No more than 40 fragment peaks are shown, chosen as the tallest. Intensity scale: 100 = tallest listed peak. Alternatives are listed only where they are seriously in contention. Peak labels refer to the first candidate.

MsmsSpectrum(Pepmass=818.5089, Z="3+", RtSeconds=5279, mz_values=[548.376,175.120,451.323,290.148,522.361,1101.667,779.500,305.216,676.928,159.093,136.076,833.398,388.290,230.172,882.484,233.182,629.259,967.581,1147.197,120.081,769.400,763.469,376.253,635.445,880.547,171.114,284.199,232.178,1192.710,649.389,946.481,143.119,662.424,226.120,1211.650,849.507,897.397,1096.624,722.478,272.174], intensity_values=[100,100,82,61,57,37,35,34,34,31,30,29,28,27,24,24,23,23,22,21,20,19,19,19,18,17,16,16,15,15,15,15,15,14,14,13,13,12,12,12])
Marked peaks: 451.32 is y1, 548.38 is y2, 662.42 is y3, 763.47 is y4, 1101.67 is y7, 376.25 is b1, 649.39 is b4, 849.51 is b6, 676.93 is b8++, 305.22 is intact tag
Sequence: [TMTpro]-ATATISAK[TMTpro]PQITNPK[TMTpro] [0.99]
Modified residues: a TMTpro tag on the N-terminus, a TMTpro tag on K8 and a TMTpro tag on K15
Elemental formula: C91[13C]21H192N22[15N]6O31
Calculated monoisotopic mass: 2452.4835 Da
Precursor mass error: +8.7 ppm
Source protein: WW domain-binding protein 11 (Wbp11, Q923D5)
Taxon: Mus musculus
Measured neutral mass: 2452.505 Da
Stretches of unproven order: T2-T4, I5-S6, A7-K8, P9-I11

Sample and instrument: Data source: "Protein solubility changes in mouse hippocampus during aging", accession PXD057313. Sampled organism(s): Mus musculus. Experimental condition: run type: fraction series; material: hippocampus; fraction: 14. For digestion, trypsin was used. Instrument = Orbitrap Exploris 480; fragmentation = HCD.